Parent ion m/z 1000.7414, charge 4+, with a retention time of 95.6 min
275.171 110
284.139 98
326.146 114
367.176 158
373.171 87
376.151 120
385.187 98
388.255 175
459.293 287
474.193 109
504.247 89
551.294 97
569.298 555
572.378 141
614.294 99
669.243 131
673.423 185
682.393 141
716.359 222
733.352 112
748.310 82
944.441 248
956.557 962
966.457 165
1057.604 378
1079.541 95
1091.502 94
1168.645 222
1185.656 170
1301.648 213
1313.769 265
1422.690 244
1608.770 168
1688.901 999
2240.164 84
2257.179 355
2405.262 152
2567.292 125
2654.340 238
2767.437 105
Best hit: TESNSNAWGGTQLSYFPVKEDPYDKQTPWTLAIQK
Match confidence: fairly high, 90%
Mods: none
Calculated mass: 3998.9327 Da
Error: +1.0 ppm
Explained intensity: 67%
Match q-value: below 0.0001
Protein match: Amidase enhancer domain protein (lytB, A0A0B6AHN6)
Location: 223-257
Order taken from the database: T1-Q12, Y15-F16, P17-D21, P22-D24, P28-W29, Q34-K35
What each peak is: 275.171: y2, 388.255: y3, 459.293: y4, 572.378: y5, 673.423: y6, 956.557: y8, 1057.604: y9, 1185.656: y10, 1313.769: y11, 1688.901: y14, 2257.179: y19, 2567.292: y21, 2654.340: y22, 2767.437: y23, 1168.645: y10-17, 2240.164: y19-17, 284.139: int PW, 367.176: int TPW-18, 373.171: int KED, 376.151: int DPY, 385.187: int TPW, 504.247: int PYDK, 682.393: int PWTLAI, 733.352: int PYDKQT

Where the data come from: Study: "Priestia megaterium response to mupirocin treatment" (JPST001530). Species: Priestia megaterium NBRC 15308 = ATCC 14581. Sample conditions: strain: NBRC 15308 (ATCC 14581). The proteins were cleaved with trypsin. Which instrument? Q Exactive.